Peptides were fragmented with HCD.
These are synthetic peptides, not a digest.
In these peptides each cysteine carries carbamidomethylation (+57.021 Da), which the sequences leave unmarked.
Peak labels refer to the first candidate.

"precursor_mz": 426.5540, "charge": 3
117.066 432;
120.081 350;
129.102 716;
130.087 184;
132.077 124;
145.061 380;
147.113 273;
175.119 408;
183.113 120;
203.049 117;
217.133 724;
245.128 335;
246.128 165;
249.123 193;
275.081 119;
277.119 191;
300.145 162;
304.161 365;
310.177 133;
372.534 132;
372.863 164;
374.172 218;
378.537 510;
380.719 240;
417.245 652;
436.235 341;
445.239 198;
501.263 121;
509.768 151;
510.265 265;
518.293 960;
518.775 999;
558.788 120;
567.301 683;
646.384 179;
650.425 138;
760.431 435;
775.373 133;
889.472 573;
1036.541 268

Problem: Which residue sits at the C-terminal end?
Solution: R, that is, arginine.

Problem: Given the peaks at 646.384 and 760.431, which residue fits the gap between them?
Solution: Gap 114.047: asparagine (N), residue mass 114.043.

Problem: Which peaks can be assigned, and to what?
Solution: a2 = 117.07 | immonium F = 120.08 | b2 = 145.06 | y1 = 175.12 | int. PF-CO = 217.13 | int. PF = 245.13 | int. FE-CO = 249.12 | int. FE = 277.12 | y2 = 304.16 | int. PFE = 374.17 | y9^3+ = 378.54 | y6^2+ = 380.72 | y3 = 417.25 | y7-H2O^2+ = 436.24 | y7^2+ = 445.24 | y4-NH3 = 501.26 | y8-H2O^2+ = 509.77 | y8-NH3^2+ = 510.27 | y4 = 518.29 | y8^2+ = 518.78 | y9-NH3^2+ = 558.79 | y9^2+ = 567.30 | y5 = 646.38 | y6 = 760.43 | y7 = 889.47 | y8 = 1036.54

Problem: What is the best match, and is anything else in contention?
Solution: GSPFENKTIER
Est. probability: 0.99
Close rivals: nothing close